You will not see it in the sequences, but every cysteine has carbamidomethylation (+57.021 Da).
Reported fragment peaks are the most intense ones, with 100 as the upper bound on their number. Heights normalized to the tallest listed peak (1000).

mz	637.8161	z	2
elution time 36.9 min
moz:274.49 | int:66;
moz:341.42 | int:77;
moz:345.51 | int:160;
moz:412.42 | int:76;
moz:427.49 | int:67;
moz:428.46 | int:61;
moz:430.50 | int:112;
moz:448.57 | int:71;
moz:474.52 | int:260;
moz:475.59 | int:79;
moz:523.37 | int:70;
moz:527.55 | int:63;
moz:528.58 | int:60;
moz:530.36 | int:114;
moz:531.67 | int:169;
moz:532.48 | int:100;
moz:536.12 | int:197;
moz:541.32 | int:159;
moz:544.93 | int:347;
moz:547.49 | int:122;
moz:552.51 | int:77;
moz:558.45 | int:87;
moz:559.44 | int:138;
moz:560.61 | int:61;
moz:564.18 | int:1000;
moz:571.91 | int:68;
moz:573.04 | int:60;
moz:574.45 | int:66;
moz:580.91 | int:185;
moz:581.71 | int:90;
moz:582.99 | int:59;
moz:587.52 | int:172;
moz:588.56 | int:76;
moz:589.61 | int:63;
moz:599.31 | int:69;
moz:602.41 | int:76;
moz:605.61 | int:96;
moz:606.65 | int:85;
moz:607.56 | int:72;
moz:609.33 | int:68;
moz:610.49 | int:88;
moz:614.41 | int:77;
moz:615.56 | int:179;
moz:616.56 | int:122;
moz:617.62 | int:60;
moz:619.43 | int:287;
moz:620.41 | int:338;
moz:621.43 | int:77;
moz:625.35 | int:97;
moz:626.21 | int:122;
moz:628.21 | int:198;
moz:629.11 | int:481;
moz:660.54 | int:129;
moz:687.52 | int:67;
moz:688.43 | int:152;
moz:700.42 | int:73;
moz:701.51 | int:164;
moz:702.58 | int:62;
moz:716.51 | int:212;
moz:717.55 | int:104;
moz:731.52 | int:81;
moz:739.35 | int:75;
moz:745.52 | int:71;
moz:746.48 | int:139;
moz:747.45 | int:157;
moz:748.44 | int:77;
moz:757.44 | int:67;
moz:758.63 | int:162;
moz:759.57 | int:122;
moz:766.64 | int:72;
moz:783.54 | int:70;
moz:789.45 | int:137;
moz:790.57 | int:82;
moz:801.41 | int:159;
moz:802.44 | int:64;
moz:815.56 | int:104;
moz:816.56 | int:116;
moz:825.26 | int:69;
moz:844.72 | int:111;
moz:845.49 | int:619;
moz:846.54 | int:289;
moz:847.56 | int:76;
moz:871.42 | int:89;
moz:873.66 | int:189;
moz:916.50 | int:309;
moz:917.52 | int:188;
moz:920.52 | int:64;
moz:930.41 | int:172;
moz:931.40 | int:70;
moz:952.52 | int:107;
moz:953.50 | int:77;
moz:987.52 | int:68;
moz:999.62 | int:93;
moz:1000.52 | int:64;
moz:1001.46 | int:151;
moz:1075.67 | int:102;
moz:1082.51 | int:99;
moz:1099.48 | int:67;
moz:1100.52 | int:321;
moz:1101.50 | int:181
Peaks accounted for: y5 (587.52) | y6 (716.51) | y7 (845.49) | y8 (916.50) | y9 (987.52) | y10^2 (544.93) | y11^2 (602.41) | b7 (688.43) | b8 (801.41) | b9 (930.41) | b10 (1001.46) | b11 (1100.52) | b6-H2O (541.32) | b11-H2O (1082.51) | precursor-H2O^2 (629.11) | y5+i (588.56) | y6+i (717.55) | b8+i (802.44) | y7+i (846.54) | y8+i (917.52) | b9+i (931.40) | b11+i (1101.50)
Peptide call: ADTAAEELEAVR
Est. probability: 0.99
Elemental formula: C52H87N15O22
Theoretical neutral mass: 1273.6150 Da
Mass error: +2.1 ppm
Share of listed intensity explained: 33%
Cleavages seen: 11 of 11
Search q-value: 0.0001
Protein's organism: Chlamydomonas reinhardtii

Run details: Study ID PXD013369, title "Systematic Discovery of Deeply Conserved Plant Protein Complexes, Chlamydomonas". This one is from Chlamydomonas reinhardtii. The proteins underwent trypsin digestion. The peptide ions were fragmented by CID. Fragment m/z values are accurate only to about 0.5.